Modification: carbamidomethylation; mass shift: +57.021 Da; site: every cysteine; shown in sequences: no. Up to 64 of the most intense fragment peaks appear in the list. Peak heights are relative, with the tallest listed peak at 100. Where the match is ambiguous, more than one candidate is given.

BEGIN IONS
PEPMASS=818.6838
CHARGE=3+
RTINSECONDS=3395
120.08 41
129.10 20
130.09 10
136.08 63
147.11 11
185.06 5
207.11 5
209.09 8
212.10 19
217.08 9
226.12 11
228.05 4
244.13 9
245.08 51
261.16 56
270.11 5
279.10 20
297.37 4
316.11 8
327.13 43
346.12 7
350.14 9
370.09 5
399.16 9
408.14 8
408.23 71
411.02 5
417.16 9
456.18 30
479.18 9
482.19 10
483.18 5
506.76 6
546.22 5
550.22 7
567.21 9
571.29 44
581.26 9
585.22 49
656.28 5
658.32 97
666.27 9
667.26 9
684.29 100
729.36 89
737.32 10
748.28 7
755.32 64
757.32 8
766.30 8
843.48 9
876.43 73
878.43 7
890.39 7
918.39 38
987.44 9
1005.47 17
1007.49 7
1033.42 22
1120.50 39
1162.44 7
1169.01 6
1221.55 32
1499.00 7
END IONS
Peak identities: 147.11: y1, 261.16: y2, 408.23: y3, 571.29: y4, 658.32: y5, 729.36: y6, 876.43: y7, 1005.47: y8, 1120.50: y9, 1221.55: y10, 212.10: b2, 327.13: b3, 456.18: b4, 585.22: b5, 684.29: b6, 755.32: b7, 918.39: b8, 1033.42: b9, 129.10: y1-H2O, 130.09: y1-NH3, 244.13: y2-NH3, 567.21: b5-H2O, 666.27: b6-H2O, 667.26: b6-NH3, 737.32: b7-H2O, 890.39: a8, 217.08: internal-TD, 245.08: internal-DE, 279.10: internal-YD, 316.11: internal-DEA, 346.12: internal-TDE, 350.14: internal-AYD, 408.14: internal-YDE, 417.16: internal-DEAT, 479.18: internal-AYDE, 120.08: F immonium, 136.08: Y immonium
Leading candidate: PNDEEVAYDEATDEFASYFNK - 99%
PTMs: none | Chemical formula: C108H148N24O42 | Matched intensity: 87% | Bond coverage: 18 of 20 | Protein: Ribosome production factor 1 (RPF1, Q9H9Y2) | Organism: Homo sapiens | Precursor neutral mass: 2453.030 Da | Order not fixed by the main ion series: P1-N2, E10-A11

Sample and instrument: Sample from Homo sapiens. Fragmentation was done with HCD.